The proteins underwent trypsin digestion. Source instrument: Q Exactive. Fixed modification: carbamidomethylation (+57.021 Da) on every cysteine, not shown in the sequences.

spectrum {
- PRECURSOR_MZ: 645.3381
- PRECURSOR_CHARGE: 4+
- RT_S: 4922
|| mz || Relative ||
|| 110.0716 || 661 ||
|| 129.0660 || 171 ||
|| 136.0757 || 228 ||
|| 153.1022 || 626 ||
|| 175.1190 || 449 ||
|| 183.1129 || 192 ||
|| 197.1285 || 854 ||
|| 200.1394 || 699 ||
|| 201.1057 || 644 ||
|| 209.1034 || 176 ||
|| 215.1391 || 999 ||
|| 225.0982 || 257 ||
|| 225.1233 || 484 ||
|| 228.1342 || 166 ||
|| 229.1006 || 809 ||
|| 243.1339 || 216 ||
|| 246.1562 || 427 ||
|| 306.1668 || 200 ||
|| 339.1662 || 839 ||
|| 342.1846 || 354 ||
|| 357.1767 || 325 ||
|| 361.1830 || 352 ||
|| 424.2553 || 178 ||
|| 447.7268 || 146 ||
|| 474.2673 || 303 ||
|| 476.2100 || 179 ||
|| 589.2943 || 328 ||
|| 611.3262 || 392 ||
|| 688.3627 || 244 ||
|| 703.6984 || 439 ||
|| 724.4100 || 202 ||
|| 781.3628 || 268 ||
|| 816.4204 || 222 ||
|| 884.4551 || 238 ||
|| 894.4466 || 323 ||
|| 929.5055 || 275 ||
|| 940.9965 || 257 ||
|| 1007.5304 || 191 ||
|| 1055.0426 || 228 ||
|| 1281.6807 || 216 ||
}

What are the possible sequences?
1. EINIPMLYVSHSLDEILHLADR 99%

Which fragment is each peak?
immonium H at 110.0716, immonium Y at 136.0757, y1 at 175.1190, internal-IN-CO at 200.1394, internal-PM-CO at 201.1057, a2 at 215.1391, internal-SH at 225.0982, b2-H2O at 225.1233, internal-IN at 228.1342, internal-PM at 229.1006, b2 at 243.1339, y5²⁺ at 306.1668, b3-H2O at 339.1662, internal-IPM at 342.1846, b3 at 357.1767, y3 at 361.1830, y4 at 474.2673, y5 at 611.3262, y18³⁺ at 703.6984, y6 at 724.4100, y15²⁺ at 884.4551, y16²⁺ at 940.9965, y18²⁺ at 1055.0426, y11 at 1281.6807